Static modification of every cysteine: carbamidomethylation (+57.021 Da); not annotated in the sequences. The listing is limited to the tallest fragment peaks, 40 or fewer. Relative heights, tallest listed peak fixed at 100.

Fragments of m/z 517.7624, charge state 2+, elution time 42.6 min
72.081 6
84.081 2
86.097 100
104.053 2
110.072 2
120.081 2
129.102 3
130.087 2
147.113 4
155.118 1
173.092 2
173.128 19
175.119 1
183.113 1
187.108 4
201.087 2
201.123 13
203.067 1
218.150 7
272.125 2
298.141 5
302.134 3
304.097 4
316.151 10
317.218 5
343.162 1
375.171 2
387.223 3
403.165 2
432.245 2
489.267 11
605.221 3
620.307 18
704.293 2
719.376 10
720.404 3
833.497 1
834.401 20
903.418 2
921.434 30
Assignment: ISDVMGDVAK
Match confidence: 0.99
Modified residues: none | Explained intensity: 91% | Bonds covered: 9 of 9 | Order not shown by the fragments: none
What each peak is: 86.097 = Imm-L/I | 921.434 = y9 | 834.401 = y8 | 173.128 = a2 | 620.307 = y6 | 201.123 = b2 | 489.267 = y5 | 719.376 = y7 | 316.151 = b3 | 218.150 = y2 | 72.081 = Imm-V | 317.218 = y3 | 298.141 = b3-H2O | 147.113 = y1 | 304.097 = internal MGD | 302.134 = internal SDV | 129.102 = y1-H2O | 903.418 = y9-H2O | 84.081 = Imm-K-NH3 | 403.165 = internal DVMG | 104.053 = Imm-M | 432.245 = y4 | 130.087 = y1-NH3 | 272.125 = internal GDV | 183.113 = b2-H2O | 203.067 = internal SD | 343.162 = internal GDVA

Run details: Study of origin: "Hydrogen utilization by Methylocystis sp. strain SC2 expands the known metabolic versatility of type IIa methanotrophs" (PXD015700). organism=Methylocystis hydrogenophila. Cell pellets lysed by sonication in 2% sodium deoxycholate with TCEP at 95 °C, alkylated with iodoacetamide, digested with LysC and trypsin, SDC removed with TFA, C18 desalted; label-free LC-MS/MS on Q Exactive. The proteins were cleaved with trypsin. Recorded on Q Exactive.